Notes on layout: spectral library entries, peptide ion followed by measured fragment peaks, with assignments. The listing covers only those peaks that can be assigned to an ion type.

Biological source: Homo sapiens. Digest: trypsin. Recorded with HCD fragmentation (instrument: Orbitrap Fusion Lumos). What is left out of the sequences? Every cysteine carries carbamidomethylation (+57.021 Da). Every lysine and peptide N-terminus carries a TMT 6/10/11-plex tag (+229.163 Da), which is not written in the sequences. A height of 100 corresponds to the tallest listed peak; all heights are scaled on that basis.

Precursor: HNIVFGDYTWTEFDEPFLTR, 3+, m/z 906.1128
1440.668 ... 15 y11 / 1258.636 ... 20 b9-H2O / 1254.595 ... 54 y10 / 1237.578 ... 5 y10-NH3 / 1175.597 ... 22 b8 / 1153.552 ... 40 y9 / 1136.543 ... 8 y9-H2O+i / 1135.539 ... 6 y9-H2O
1024.509 ... 55 y8 / 1012.541 ... 81 b7 / 897.516 ... 12 b6 / 877.442 ... 37 y7 / 840.490 ... 32 b5 / 762.415 ... 72 y6 / 744.406 ... 11 y6-H2O / 693.425 ... 100 b4
665.425 ... 6 a4 / 633.372 ... 98 y5 / 629.824 ... 20 b9-H2O²⁺ / 616.342 ... 17 y5-NH3 / 594.357 ... 73 b3 / 566.361 ... 21 a3 / 506.775 ... 51 b7²⁺ / 481.272 ... 53 b2
389.251 ... 12 y3 / 367.230 ... 21 b1 / 358.211 ... 8 int PFL / 347.216 ... 28 b4²⁺ / 320.124 ... 22 int FGD / 297.682 ... 49 b3²⁺ / 288.134 ... 11 int TW / 276.167 ... 13 y2
260.141 ... 11 int TW-CO / 259.139 ... 7 y2-NH3 / 245.128 ... 9 int PF / 241.139 ... 15 b2²⁺ / 230.170 ... 19 cleaved tag / 217.134 ... 5 int PF-CO / 175.119 ... 23 y1 / 159.091 ... 77 imm W
136.075 ... 43 imm Y / 120.080 ... 32 imm F
Certainty: confident

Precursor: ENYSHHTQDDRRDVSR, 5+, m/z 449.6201
860.409 ... 13 b5 / 832.417 ... 5 a5 / 723.353 ... 25 b4 / 705.342 ... 8 b4-H2O / 695.359 ... 5 a4 / 684.325 ... 8 y11-NH3²⁺ / 671.306 ... 8 b9²⁺ / 636.320 ... 22 b3
615.801 ... 8 y10-NH3²⁺ / 615.303 ... 8 y10-H2O²⁺ / 608.324 ... 16 a3 / 507.914 ... 8 y12³⁺ / 482.198 ... 8 int HTQD / 476.244 ... 8 y4 / 473.256 ... 57 b2 / 462.227 ... 19 y11³⁺
456.225 ... 11 b2-NH3 / 452.242 ... 5 y7²⁺ / 446.214 ... 6 prec-NH3⁵⁺ / 445.261 ... 7 a2 / 443.731 ... 10 y7-NH3²⁺ / 416.542 ... 14 y10³⁺ / 394.728 ... 16 y6²⁺ / 386.215 ... 10 y6-NH3²⁺
361.220 ... 19 y3 / 359.213 ... 21 b1 / 331.218 ... 5 a1 / 316.677 ... 7 y5²⁺ / 301.830 ... 100 y7³⁺ / 275.125 ... 5 int HH / 272.135 ... 10 int DR / 263.487 ... 39 y6³⁺
262.151 ... 10 y2 / 239.113 ... 6 int HT / 230.170 ... 37 cleaved tag / 225.098 ... 7 int SH / 175.118 ... 11 y1 / 136.075 ... 44 imm Y / 110.071 ... 66 imm H
Certainty: confident